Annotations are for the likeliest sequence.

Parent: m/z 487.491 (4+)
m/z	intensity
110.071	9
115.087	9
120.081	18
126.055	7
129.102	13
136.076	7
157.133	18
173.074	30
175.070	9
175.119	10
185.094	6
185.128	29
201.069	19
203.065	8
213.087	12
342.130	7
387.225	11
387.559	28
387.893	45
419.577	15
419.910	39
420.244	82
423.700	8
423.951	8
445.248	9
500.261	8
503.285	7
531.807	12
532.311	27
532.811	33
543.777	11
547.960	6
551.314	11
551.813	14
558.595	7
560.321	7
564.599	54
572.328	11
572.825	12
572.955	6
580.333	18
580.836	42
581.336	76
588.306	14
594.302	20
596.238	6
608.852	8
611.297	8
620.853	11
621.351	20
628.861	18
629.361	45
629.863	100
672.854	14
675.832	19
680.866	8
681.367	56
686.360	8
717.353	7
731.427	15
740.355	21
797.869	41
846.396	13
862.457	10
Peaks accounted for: 175.119 [y_1 +R], 445.248 [y_4 +AAQ], 862.457 [y_8], 500.261 [y_9++ +H], 543.777 [y_10++ +S], 594.302 [y_11++ +T], 675.832 [y_12++ +Y], 740.355 [y_13++ +E], 797.869 [y_14++ +D], 846.396 [y_15++ +P], 564.599 [y_15+++], 423.700 [y_15++++], 185.128 [b_2 +IA], 157.133 [a_2], 342.130 [internal PDE], 110.071 [imm(H)], 136.076 [imm(Y)], 423.951 [y_15++++ M+1]
Rank 1: IAAPDEYTSHMGTKAAQR
Assignment confidence: very high
PTMs: none; Formula: C82H131N25O28S; Theoretical neutral mass: 1945.9316 Da; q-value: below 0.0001; From protein: Beta-ketoacyl-[acyl-carrier-protein] synthase III (fabH, B2UPJ0); Observed mass: 1945.935 Da; Order not fixed by the main ion series: I1-A2, M11-K14, A15-Q17

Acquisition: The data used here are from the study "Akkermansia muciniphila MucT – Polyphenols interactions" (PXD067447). The sample comes from Akkermansia muciniphila ATCC BAA-835. Sample conditions: strain: MucT (ATCC BAA-835); material: cells; medium: basal medium; treatment: vehicle control; time: 12 h. Protease for the digest: trypsin. Instrument: Orbitrap Exploris 480 (fragmentation by HCD).